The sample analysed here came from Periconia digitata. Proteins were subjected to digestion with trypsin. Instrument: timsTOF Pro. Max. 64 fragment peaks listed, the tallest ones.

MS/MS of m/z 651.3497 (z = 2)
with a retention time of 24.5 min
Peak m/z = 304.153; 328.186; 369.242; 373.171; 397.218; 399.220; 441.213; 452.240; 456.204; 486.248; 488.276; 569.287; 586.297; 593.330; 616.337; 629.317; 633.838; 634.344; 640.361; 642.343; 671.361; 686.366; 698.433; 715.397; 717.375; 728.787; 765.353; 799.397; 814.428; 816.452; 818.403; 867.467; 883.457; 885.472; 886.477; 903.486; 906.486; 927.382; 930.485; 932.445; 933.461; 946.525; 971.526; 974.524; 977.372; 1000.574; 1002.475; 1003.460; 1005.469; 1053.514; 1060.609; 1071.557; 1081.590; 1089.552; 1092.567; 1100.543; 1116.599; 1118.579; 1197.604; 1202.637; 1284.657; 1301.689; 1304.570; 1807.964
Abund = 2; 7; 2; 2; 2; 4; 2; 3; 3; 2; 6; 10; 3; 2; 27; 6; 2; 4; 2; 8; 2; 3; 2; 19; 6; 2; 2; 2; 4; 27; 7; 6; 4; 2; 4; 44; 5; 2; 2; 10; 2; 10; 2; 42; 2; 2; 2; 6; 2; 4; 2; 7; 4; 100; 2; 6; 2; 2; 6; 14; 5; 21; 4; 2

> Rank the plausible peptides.
VIDASTVQAIER (99%)

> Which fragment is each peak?
b3 (328.186) | b4 (399.220) | y8++ (452.240) | b5 (486.248) | y4 (488.276) | b6-H2O (569.287) | y5 (616.337) | p-H2O++ (642.343) | b7 (686.366) | y6 (715.397) | b8 (814.428) | y7 (816.452) | b9-H2O (867.467) | b9 (885.472) | y8-NH3 (886.477) | y8 (903.486) | y9 (974.524) | y10-H2O (1071.557) | y10 (1089.552) | y11 (1202.637) | p (1301.689)

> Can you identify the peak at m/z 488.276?
m/z 488.276 is assigned as y4, that is, the last 4 residues (AIER), charge 1+.